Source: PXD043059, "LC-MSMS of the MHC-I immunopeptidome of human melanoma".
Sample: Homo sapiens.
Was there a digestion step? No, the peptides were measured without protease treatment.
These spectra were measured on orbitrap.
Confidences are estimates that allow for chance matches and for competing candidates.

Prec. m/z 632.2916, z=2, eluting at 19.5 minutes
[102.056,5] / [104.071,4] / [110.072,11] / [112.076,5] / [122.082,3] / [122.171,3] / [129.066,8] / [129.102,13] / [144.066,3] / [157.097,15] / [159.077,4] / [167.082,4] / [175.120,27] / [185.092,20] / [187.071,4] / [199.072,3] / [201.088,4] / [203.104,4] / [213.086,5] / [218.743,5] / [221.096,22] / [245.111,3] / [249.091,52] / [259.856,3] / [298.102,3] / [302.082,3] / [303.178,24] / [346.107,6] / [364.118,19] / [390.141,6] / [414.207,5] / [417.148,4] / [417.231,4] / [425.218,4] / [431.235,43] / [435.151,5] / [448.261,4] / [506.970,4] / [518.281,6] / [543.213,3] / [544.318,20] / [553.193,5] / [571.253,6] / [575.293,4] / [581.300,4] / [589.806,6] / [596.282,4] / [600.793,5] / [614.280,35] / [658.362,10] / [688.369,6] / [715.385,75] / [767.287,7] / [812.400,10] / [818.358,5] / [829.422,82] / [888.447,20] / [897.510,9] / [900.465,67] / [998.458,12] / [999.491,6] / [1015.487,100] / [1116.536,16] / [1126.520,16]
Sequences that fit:
1. M(ox)TDANGNIQQR, very high
Molecular formula: C48H82N18O20S; Theoretical neutral mass: 1262.5673 Da; Error: +1.0 ppm; Intensity explained: 69%; Protein: Dual specificity tyrosine-phosphorylation-regulated kinase 2 (DYRK2, Q92630); Position in protein: 583-593
Peaks accounted for:
y1	175.120
y2	303.178
y3	431.235
y4	544.318
y5	658.362
y6	715.385
y7	829.422
y8	900.465
y9	1015.487
y10	1116.536
b2	249.091
b3	364.118
b4	435.151
y3-NH3	414.207
y7-NH3	812.400
y9-NH3	998.458
b2-CH4SO	185.092
b3-H2O	346.107
b4-H2O	417.148
a2	221.096
DA-CO internal	159.077
DA internal	187.071